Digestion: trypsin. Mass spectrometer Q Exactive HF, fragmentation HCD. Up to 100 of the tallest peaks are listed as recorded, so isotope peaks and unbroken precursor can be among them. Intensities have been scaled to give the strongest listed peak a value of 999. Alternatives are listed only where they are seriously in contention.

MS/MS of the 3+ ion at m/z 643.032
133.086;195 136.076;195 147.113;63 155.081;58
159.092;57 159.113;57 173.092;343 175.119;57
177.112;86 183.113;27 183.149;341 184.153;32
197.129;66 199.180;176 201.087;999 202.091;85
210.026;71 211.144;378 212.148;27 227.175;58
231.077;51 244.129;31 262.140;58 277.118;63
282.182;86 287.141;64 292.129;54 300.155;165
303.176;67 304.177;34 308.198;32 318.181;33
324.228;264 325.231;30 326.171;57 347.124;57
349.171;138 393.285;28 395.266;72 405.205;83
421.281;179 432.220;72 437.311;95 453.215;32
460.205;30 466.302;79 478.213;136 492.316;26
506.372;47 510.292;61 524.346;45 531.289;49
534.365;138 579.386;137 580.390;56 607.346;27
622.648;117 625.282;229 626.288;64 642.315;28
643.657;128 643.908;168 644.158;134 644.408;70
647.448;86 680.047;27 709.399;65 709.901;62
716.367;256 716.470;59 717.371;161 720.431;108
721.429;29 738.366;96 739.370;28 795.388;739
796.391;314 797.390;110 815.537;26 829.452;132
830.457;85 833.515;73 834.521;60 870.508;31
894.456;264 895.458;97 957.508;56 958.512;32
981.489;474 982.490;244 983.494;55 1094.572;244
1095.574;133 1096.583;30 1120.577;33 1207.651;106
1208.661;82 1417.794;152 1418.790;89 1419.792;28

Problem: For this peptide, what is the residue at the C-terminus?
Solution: Lysine, i.e. K.

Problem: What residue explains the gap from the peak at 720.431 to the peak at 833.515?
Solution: That is a gap of 113.084, so it matches leucine or isoleucine (L/I) (residue mass 113.084).

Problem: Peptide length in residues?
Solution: It contains 18 residues.

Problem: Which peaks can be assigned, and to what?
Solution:
147.113,y1
262.140,y2
349.171,y3
478.213,y4
625.282,y5
738.366,y6
795.388,y7
894.456,y8
981.489,y9
1094.572,y10
1207.651,y11
1417.794,y13
709.399,y13^2
201.087,b2
300.155,b3
510.292,b5
607.346,b6
720.431,b7
833.515,b8
244.129,y2-H2O
460.205,y4-H2O
173.092,a2
183.149,internal-PL-CO
197.129,internal-VP
199.180,internal-LI-CO
211.144,internal-PL
227.175,internal-LI
277.118,internal-FE
308.198,internal-PLP
318.181,internal-GLF
324.228,internal-LPL
326.171,internal-EVP
421.281,internal-PLPL
437.311,internal-LPLI
524.346,internal-PLILS
534.365,internal-PLPLI
647.448,internal-PLPLIL
184.153,internal-PL-CO M+1
202.091,b2 M+1
212.148,internal-PL M+1
325.231,internal-LPL M+1
626.288,y5 M+1
709.901,y13^2 M+1
721.429,b7 M+1
739.370,y6 M+1
796.391,y7 M+1
797.390,y7 M+2
834.521,b8 M+1
895.458,y8 M+1
982.490,y9 M+1
983.494,y9 M+2
1095.574,y10 M+1
1096.583,y10 M+2
1208.661,y11 M+1
1418.790,y13 M+1
1419.792,y13 M+2

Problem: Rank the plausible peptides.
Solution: AEVPLPLILSVGLFESDK
How sure: very strong, 99%
Not ruled out: none

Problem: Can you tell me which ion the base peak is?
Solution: The peak at m/z 201.087 is b2: the first 2 residues (AE), charge 1+.

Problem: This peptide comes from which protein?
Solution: 47 kD protein (slr0609, P74756), residues 202 to 219.